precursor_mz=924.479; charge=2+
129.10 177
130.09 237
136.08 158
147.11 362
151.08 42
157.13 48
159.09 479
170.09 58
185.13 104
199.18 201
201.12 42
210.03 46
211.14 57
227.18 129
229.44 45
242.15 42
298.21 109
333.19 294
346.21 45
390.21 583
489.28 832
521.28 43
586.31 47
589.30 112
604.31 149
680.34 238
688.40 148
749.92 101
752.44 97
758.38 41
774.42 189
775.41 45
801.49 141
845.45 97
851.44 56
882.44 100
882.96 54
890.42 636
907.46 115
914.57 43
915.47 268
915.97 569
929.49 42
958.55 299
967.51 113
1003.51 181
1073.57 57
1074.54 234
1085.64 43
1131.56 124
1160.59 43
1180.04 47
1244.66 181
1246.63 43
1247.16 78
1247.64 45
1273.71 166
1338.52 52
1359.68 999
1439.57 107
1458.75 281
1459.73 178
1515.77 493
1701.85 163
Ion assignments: 147.11: y1; 333.19: y2; 390.21: y3; 489.28: y4; 604.31: y5; 774.42: y7; 845.45: y8; 958.55: y9; 1073.57: y10; 1160.59: y11; 589.30: b5; 890.42: b8; 1003.51: b9; 1074.54: b10; 1131.56: b11; 1244.66: b12; 1359.68: b13; 680.34: b13^2+; 1458.75: b14; 1515.77: b15; 758.38: b15^2+; 1701.85: b16; 129.10: y1-H2O; 130.09: y1-NH3; 915.47: p-H2O^2+; 915.97: p-NH3^2+; 157.13: int(LA-CO); 185.13: int(LA); 242.15: int(LAG); 159.09: immonium W
Sequences that fit:
1. MGPFRVSDLAGLDVGWK (confident, 99%)
Mods: none
Calculated mass: 1846.9400 Da
Protein match: Peroxisomal bifunctional enzyme (Ehhadh, Q9DBM2)
Protein positions: 511-527
Species: Mus musculus
Measured neutral mass: 1846.943 Da
Probably mixed in: ILESDRKEPLFGISTGNIITGLAAGAK (3+), giving 227.18: b2; 346.21: y4; 688.40: y8; 801.49: y9; 914.57: y10; 1085.64: y12; 1273.71: y14

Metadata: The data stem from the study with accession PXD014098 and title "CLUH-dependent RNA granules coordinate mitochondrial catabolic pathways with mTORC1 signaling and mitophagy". The sample was obtained from Mus musculus. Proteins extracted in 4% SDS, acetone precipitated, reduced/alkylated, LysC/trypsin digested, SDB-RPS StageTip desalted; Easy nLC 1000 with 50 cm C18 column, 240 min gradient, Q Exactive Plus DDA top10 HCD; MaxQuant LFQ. Sample details: material: primary hepatocytes; genotype: liver-specific Cluh knockout. Digestion enzyme: trypsin. Fragmentation: HCD.